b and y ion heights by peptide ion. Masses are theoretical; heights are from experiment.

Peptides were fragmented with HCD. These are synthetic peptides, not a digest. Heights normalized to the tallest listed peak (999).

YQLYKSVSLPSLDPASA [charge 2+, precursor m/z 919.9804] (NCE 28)
-----
1. {177.087, 61} [y2]
2. {248.124, 34} [y3]
3. {292.129, 236} [b2]
4. {345.177, 999} [y4]
5. {405.213, 155} [b3]
6. {460.204, 189} [y5]
7. {485.256, 5} [b8^2]
8. {541.798, 4} [b9^2]
9. {568.277, 65} [b4]
10. {573.288, 38} [y6]
11. {590.324, 4} [b10^2]
12. {633.840, 19} [b11^2]
13. {690.382, 6} [b12^2]
14. {696.372, 29} [b5]
15. {747.896, 35} [b13^2]
16. {757.373, 683} [y8]
17. {774.419, 9} [y15^2]
18. {783.404, 43} [b6]
19. {796.422, 20} [b14^2]
20. {831.940, 23} [b15^2]
21. {870.457, 64} [y9]
22. {875.457, 14} [b16^2]
23. {882.472, 89} [b7]
24. {957.489, 30} [y10]
25. {969.504, 62} [b8]
26. {1082.588, 379} [b9]
27. {1143.589, 6} [y12]
28. {1179.641, 16} [b10]
29. {1266.673, 29} [b11]
30. {1271.684, 22} [y13]
31. {1379.757, 56} [b12]
32. {1434.747, 21} [y14]
33. {1494.784, 259} [b13]
34. {1547.832, 26} [y15]
35. {1662.874, 5} [b15]
-----

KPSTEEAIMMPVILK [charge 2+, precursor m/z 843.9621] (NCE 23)
-----
1. {147.113, 306} [y1]
2. {226.155, 539} [b2]
3. {260.197, 461} [y2]
4. {373.281, 179} [y3]
5. {543.277, 187} [b5]
6. {569.402, 500} [y5]
7. {608.291, 108} [b11^2]
8. {657.825, 362} [b12^2]
9. {672.320, 214} [b6]
10. {700.443, 136} [y6]
11. {714.367, 515} [b13^2]
12. {743.357, 160} [b7]
13. {770.909, 177} [b14^2]
14. {779.915, 999} [y14^2]
15. {831.483, 458} [y7]
16. {856.441, 339} [b8]
17. {987.482, 282} [b9]
18. {1015.604, 203} [y9]
19. {1118.522, 586} [b10]
20. {1144.647, 196} [y10]
21. {1273.689, 110} [y11]
22. {1314.643, 277} [b12]
23. {1374.737, 171} [y12]
24. {1427.727, 408} [b13]
25. {1461.769, 394} [y13]
26. {1540.811, 275} [b14]
27. {1558.822, 238} [y14]
-----

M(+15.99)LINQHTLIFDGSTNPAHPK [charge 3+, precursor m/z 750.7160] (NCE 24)
-----
1. {147.113, 171} [y1]
2. {244.166, 999} [y2]
3. {261.127, 654} [b2]
4. {374.211, 635} [b3]
5. {427.713, 292} [b7^2]
6. {454.733, 440} [y9^2]
7. {484.255, 516} [b8^2]
8. {512.246, 210} [y10^2]
9. {540.797, 451} [b9^2]
10. {549.314, 719} [y5]
11. {585.781, 406} [y11^2]
12. {614.331, 200} [b10^2]
13. {663.357, 365} [y6]
14. {671.845, 494} [b11^2]
15. {743.872, 173} [b13^2]
16. {764.405, 217} [y7]
17. {851.417, 420} [b15^2]
18. {851.437, 420} [y8]
19. {908.458, 831} [y9]
20. {938.969, 565} [y17^2]
21. {967.503, 364} [b8]
22. {995.511, 664} [y18^2]
23. {1003.991, 478} [b18^2]
24. {1023.485, 819} [y10]
25. {1080.587, 600} [b9]
26. {1170.554, 925} [y11]
27. {1227.655, 155} [b10]
28. {1283.638, 209} [y12]
29. {1342.682, 241} [b11]
-----

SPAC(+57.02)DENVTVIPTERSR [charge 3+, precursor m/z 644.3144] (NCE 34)
-----
1. {175.119, 49} [y1]
2. {185.092, 272} [b2]
3. {256.129, 142} [b3]
4. {262.151, 28} [y2]
5. {373.201, 158} [y6^2]
6. {416.160, 31} [b4]
7. {418.252, 45} [y3]
8. {429.743, 71} [y7^2]
9. {479.277, 41} [y8^2]
10. {529.801, 175} [y9^2]
11. {531.187, 24} [b5]
12. {579.336, 107} [y10^2]
13. {636.357, 222} [y11^2]
14. {648.342, 13} [y5]
15. {660.229, 18} [b6]
16. {700.878, 444} [y12^2]
17. {745.395, 302} [y6]
18. {758.392, 490} [y13^2]
19. {774.272, 30} [b7]
20. {838.407, 865} [y14^2]
21. {858.479, 72} [y7]
22. {873.926, 999} [y15^2]
23. {878.912, 26} [b16^2]
24. {922.452, 48} [y16^2]
25. {957.548, 28} [y8]
26. {974.388, 10} [b9]
27. {1058.595, 50} [y9]
28. {1073.457, 6} [b10]
29. {1157.664, 8} [y10]
-----

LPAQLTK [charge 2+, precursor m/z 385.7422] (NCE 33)
-----
1. {147.113, 169} [y1]
2. {211.144, 57} [b2]
3. {248.160, 105} [y2]
4. {329.200, 999} [y6^2]
5. {361.245, 124} [y3]
6. {410.240, 159} [b4]
7. {489.303, 130} [y4]
8. {560.340, 498} [y5]
9. {657.393, 505} [y6]
-----